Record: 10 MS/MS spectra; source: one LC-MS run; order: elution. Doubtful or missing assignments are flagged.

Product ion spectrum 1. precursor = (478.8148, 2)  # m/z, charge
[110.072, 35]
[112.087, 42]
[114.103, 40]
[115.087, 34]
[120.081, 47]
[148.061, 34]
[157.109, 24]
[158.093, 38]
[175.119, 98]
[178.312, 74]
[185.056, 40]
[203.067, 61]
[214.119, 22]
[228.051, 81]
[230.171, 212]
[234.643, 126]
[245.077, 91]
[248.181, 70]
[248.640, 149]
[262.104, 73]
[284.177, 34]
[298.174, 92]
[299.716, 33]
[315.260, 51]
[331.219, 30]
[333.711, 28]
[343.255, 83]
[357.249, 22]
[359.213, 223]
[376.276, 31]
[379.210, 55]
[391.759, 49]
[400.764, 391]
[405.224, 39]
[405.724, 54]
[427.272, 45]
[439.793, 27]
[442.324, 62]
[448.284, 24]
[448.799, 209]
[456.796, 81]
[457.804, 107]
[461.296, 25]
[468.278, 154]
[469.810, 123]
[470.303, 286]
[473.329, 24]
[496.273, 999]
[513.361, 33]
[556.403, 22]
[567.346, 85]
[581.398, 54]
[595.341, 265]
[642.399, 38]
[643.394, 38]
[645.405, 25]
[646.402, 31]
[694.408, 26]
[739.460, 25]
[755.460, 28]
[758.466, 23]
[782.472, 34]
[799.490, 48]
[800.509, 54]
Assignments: nothing assigned
Best match: unassigned
Measured neutral mass: 955.615 Da

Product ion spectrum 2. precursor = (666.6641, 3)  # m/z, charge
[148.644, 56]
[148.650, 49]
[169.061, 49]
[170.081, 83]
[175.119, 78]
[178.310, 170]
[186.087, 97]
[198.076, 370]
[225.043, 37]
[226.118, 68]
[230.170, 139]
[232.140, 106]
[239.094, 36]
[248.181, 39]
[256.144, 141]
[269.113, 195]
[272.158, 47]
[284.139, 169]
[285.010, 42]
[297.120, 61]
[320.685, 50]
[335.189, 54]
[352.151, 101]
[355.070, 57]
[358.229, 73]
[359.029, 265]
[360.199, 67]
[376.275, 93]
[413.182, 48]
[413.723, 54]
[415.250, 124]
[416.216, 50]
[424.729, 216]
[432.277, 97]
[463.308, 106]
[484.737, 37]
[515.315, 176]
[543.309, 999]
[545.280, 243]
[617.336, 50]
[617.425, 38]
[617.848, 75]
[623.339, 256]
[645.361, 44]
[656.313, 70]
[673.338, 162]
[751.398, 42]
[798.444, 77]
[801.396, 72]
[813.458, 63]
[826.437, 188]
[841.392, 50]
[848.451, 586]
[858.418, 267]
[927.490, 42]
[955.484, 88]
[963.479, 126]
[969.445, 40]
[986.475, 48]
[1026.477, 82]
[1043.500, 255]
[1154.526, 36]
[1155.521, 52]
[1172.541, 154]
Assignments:
175.119	y1
186.087	GQ internal
226.118	QP internal
230.170	intact tag
232.140	y2
256.144	PW-CO internal
284.139	PW internal
358.229	b1
360.199	y3
413.182	PWE internal
415.250	b2
515.315	a3
543.309	b3
545.280	y5
623.339	b4-NH3
656.313	y6-NH3
673.338	y6
798.444	a5
801.396	y7
826.437	b5
841.392	y8-NH3
858.418	y8
927.490	a6
955.484	b6
969.445	y9-NH3
986.475	y9
1026.477	y10-NH3
1043.500	y10
1154.526	y11-H2O
1155.521	y11-NH3
1172.541	y11
Best match: (tmt)-QGQPWEGQGQQGQQGR - 0.99
Modified residues: a TMT 6/10/11-plex tag on the N-terminus
Elemental formula: C80[13C]4H129N28[15N]O28
Measured neutral mass: 1996.970 Da

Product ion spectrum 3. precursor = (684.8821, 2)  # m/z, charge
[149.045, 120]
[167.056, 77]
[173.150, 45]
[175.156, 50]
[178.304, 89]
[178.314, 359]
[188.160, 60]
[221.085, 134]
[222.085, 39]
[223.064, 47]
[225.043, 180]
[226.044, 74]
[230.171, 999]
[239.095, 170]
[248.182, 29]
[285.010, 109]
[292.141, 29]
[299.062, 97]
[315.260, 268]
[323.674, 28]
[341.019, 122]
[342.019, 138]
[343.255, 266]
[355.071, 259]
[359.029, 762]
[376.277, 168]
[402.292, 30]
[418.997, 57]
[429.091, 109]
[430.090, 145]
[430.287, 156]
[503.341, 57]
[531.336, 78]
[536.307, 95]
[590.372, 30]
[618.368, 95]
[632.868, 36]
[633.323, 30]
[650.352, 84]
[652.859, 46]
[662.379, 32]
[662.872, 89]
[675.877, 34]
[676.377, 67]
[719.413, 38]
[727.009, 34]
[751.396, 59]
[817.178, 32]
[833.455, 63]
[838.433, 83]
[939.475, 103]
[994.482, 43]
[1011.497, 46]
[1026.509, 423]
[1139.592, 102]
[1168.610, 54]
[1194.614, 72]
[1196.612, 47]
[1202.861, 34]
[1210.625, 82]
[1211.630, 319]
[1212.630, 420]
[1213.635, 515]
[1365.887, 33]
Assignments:
230.171	intact tag
315.260	a1
343.255	b1
376.277	y1
402.292	a2
430.287	b2
503.341	a3
531.336	b3
536.307	y2
590.372	a4
618.368	b4
633.323	y3-NH3
650.352	y3
675.877	parent-H2O++
676.377	parent-NH3++
719.413	b5
751.396	y4
833.455	b6
838.433	y5
939.475	y6
1026.509	y7
Best match: (tmt)-ISTSTNC(cam)K(tmt) - 0.99
Modified residues: a TMT 6/10/11-plex tag on the N-terminus, carbamidomethylation on C7 and a TMT 6/10/11-plex tag on K8
Elemental formula: C51[13C]8H103N13[15N]2O19S
Measured neutral mass: 1367.750 Da

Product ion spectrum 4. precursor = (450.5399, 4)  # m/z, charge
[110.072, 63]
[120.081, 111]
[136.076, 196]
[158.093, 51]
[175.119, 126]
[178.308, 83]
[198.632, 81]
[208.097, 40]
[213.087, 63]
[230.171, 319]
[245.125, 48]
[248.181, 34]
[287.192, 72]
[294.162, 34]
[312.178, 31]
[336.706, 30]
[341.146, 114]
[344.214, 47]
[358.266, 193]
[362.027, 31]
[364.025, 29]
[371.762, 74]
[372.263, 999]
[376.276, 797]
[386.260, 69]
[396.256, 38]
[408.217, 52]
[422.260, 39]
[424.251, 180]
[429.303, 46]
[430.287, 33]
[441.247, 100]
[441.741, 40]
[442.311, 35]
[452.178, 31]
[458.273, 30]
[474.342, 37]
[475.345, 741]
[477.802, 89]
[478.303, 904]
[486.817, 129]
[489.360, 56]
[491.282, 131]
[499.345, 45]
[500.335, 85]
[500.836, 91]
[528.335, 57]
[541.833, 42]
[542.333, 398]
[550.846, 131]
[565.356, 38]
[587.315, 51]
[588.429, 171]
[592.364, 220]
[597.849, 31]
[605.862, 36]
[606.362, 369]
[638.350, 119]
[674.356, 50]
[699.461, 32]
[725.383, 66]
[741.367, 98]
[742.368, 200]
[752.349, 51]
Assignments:
213.087	PD internal
230.171	intact tag
287.192	b1
341.146	PDQ internal
358.266	a2
372.263	b3++
376.276	y1
386.260	b2
475.345	y2
478.303	b5++
542.333	b6++
588.429	y3
597.849	b7-NH3++
606.362	b7++
699.461	y4-NH3
Best match: (tmt)-GVK(tmt)PDQQLVK(tmt) - 0.99
Modified residues: a TMT 6/10/11-plex tag on the N-terminus, a TMT 6/10/11-plex tag on K3 and a TMT 6/10/11-plex tag on K10
Elemental formula: C73[13C]12H146N17[15N]3O21
Measured neutral mass: 1798.130 Da

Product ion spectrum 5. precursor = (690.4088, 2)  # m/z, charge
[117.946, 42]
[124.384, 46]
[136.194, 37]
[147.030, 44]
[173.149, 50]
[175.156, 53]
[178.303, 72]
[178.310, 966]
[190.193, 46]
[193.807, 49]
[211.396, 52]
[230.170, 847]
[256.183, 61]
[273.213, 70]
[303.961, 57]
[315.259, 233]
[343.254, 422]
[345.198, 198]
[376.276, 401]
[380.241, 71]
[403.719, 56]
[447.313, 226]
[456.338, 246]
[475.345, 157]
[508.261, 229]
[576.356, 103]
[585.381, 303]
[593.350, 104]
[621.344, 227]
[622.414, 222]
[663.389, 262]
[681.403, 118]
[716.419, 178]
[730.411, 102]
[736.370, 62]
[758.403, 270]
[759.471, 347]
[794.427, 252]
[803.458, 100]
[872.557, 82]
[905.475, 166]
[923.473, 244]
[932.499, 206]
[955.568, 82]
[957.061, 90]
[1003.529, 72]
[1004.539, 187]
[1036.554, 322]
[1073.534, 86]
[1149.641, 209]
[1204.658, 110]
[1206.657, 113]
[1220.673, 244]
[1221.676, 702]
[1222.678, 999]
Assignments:
230.170	intact tag
345.198	b1
376.276	y1
380.241	y4++
475.345	y2
508.261	b2
593.350	a3
621.344	b3
622.414	y3
681.403	parent-H2O++
730.411	a4
758.403	b4
759.471	y4
872.557	y5
905.475	b5
1004.539	b6
Best match: (tmt)-DYLHFVK(tmt) - 0.95
Modified residues: a TMT 6/10/11-plex tag on the N-terminus and a TMT 6/10/11-plex tag on K7
Elemental formula: C61[13C]8H104N12[15N]2O15
Measured neutral mass: 1378.803 Da
Looks chimeric with: (tmt)-LLEMSEAK(tmt) (2+), giving y2 447.313, b2 456.338, y3 576.356, b3 585.381, y4 663.389, b4 716.419, y5 794.427, b5 803.458, y6 923.473, b6 932.499, b7 1003.529, y7 1036.554

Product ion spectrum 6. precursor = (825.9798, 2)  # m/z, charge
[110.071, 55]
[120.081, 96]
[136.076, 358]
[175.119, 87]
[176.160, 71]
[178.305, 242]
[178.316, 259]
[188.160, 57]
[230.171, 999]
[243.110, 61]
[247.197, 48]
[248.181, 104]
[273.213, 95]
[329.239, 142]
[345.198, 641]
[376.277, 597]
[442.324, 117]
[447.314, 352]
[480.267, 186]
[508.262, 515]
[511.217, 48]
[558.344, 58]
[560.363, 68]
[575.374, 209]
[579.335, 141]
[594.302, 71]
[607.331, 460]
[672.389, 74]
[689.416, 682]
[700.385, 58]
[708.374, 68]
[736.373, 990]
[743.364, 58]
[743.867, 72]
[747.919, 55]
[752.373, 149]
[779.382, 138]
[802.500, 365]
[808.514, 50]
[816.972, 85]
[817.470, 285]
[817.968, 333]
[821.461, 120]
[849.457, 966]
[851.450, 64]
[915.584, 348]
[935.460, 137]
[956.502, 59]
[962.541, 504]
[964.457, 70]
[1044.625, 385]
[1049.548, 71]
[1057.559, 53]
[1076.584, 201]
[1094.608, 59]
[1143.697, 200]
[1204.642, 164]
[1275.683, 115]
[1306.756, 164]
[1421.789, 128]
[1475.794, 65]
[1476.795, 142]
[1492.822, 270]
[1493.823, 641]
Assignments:
136.076	immonium Y
230.171	intact tag
243.110	NQ internal
345.198	b1
376.277	y1
447.314	y2
480.267	a2
508.262	b2
558.344	y3-NH3
575.374	y3
579.335	a3
607.331	b3
672.389	y4-NH3
689.416	y4
708.374	a4
736.373	b4
802.500	y5
816.972	parent-H2O++
817.470	parent-NH3++
817.968	parent-NH3++ iso1
821.461	a5
849.457	b5
915.584	y6
962.541	b6
1044.625	y7
1076.584	b7
1143.697	y8
1204.642	b8
1275.683	b9
1306.756	y9
Best match: (tmt)-DYVELINQAK(tmt) - 0.99
Modified residues: a TMT 6/10/11-plex tag on the N-terminus and a TMT 6/10/11-plex tag on K10
Elemental formula: C69[13C]8H125N15[15N]2O22
Measured neutral mass: 1649.945 Da

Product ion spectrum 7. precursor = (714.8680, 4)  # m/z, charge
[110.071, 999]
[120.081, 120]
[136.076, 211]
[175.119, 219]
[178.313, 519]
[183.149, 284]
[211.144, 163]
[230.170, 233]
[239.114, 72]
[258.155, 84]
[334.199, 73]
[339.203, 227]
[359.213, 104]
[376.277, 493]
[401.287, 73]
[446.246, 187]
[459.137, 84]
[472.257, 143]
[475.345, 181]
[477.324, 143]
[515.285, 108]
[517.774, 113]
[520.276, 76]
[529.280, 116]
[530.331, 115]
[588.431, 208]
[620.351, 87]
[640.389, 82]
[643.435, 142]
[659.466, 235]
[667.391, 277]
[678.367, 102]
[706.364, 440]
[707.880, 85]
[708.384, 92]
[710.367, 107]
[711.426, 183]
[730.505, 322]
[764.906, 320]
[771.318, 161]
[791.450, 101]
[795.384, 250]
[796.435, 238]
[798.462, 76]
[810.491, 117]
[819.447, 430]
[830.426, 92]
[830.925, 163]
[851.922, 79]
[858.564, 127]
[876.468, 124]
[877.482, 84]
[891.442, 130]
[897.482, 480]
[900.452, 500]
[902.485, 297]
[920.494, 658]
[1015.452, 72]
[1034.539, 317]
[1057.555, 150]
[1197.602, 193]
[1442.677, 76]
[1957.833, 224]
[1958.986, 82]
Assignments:
110.071	immonium H
120.081	immonium F
136.076	immonium Y
175.119	y1
183.149	PI-CO internal
211.144	PI internal
230.170	intact tag
239.114	TH internal
334.199	y5++
359.213	b1
401.287	y3
446.246	b2
472.257	PIFN internal
517.774	y8++
520.276	b7-H2O++
529.280	b7++
530.331	y4
667.391	y5
678.367	a4
706.364	b4
707.880	b10++
708.384	b10++ iso1
710.367	parent-H2O++++
764.906	b11++
791.450	a5
795.384	y12++
796.435	y6
819.447	b5
830.426	b12++
830.925	b12++ iso1
851.922	y13++
891.442	y14-H2O++
897.482	y7
900.452	y14++
902.485	b6-H2O
920.494	b6
1034.539	y8
1057.555	b7
1197.602	y9
1442.677	y11
Best match: (tmt)-ESPYLTHPIFNMYHTEHELLR - 0.99
Modified residues: a TMT 6/10/11-plex tag on the N-terminus
Elemental formula: C128[13C]4H195N32[15N]O36S
Measured neutral mass: 2855.443 Da

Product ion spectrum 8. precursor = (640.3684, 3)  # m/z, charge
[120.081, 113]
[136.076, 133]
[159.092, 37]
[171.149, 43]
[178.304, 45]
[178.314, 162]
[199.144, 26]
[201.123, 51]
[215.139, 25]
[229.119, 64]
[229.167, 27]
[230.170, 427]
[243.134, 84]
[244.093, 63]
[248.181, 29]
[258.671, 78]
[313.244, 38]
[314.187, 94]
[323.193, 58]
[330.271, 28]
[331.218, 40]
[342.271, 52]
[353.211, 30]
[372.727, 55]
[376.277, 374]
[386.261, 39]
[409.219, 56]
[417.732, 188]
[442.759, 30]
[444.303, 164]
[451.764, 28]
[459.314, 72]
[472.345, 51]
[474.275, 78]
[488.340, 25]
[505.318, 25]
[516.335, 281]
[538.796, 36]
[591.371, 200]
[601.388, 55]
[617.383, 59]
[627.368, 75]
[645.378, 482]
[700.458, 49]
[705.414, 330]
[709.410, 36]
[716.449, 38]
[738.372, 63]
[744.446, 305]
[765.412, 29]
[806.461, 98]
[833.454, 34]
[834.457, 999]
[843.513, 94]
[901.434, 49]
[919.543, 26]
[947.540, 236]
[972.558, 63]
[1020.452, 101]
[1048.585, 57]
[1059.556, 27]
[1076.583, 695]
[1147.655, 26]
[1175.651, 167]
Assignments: nothing assigned
Best match: unassigned
Measured neutral mass: 1918.083 Da

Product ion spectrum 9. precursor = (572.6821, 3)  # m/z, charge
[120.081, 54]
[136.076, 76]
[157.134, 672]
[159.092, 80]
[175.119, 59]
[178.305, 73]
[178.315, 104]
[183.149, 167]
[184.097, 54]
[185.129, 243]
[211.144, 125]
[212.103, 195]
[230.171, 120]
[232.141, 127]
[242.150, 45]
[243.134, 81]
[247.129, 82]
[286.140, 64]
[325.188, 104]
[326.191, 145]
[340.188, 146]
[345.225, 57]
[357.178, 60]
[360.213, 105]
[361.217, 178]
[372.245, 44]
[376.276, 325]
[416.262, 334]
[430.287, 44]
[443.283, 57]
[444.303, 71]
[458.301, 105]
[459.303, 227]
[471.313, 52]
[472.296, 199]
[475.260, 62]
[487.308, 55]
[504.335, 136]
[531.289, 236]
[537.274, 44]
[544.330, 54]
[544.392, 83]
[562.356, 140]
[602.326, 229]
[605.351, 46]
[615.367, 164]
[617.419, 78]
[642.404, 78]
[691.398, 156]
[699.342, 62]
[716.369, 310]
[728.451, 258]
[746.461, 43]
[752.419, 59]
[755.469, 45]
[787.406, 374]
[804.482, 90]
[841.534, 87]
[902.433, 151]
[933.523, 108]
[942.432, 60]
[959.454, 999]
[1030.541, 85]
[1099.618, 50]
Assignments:
230.171	intact tag
376.276	y1
430.287	b2
487.308	y2-NH3
504.335	y2
615.367	b4
617.419	y3
728.451	b5
746.461	y4
841.534	b6
1099.618	b8
Best match: (tmt)-TVQGLIEELQK(tmt) - 0.90
Modified residues: a TMT 6/10/11-plex tag on the N-terminus and a TMT 6/10/11-plex tag on K11
Elemental formula: C71[13C]8H136N16[15N]2O23
Measured neutral mass: 1715.024 Da

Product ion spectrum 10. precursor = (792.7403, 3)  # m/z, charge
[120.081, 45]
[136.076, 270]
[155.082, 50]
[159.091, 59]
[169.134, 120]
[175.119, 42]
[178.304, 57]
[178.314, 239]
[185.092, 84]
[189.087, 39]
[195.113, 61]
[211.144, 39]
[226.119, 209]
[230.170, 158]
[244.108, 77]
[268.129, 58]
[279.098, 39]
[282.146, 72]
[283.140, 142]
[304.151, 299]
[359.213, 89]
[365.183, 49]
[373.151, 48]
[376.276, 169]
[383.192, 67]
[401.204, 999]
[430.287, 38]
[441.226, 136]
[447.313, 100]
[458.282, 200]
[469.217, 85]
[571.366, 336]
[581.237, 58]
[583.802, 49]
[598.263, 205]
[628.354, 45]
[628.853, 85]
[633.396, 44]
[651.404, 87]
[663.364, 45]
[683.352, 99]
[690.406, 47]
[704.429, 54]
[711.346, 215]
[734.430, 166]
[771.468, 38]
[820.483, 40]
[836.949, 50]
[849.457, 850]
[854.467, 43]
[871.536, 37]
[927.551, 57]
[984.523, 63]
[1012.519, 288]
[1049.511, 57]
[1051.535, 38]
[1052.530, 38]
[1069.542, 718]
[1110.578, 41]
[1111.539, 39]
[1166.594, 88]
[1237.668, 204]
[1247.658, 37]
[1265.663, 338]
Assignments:
136.076	immonium Y
155.082	GP internal
159.091	immonium W
185.092	PS internal
189.087	y2-H2O
195.113	PP internal
211.144	LP internal
226.119	PQ internal
230.170	intact tag
244.108	GW internal
279.098	YD internal
282.146	PPS internal
283.140	PQG internal
304.151	y3
359.213	b1
373.151	GWE internal
383.192	y4-H2O
401.204	y4
430.287	a2
458.282	b2
469.217	PQGW internal
571.366	b3
598.263	PQGWE internal
711.346	PQGWEL internal
734.430	b4
849.457	b5
984.523	a6
1012.519	b6
1051.535	b7-H2O
1052.530	b7-H2O iso1
1069.542	b7
1111.539	y10
1166.594	b8
1237.668	a9
1247.658	b9-H2O
1265.663	b9
Best match: (tmt)-EVIYDYGPVPQGWELPPST - 0.99
Modified residues: a TMT 6/10/11-plex tag on the N-terminus
Elemental formula: C109[13C]4H163N22[15N]O33
Measured neutral mass: 2375.199 Da

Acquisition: Biological source: Arabidopsis thaliana. Sample details: strain: Col-4; material: seedlings; genotype: wild type; medium: half-strength Murashige and Skoog, 1% sucrose, agar; fraction: 5. The proteins were cleaved with trypsin. MS instrument: Orbitrap Fusion Lumos | fragmentation: HCD.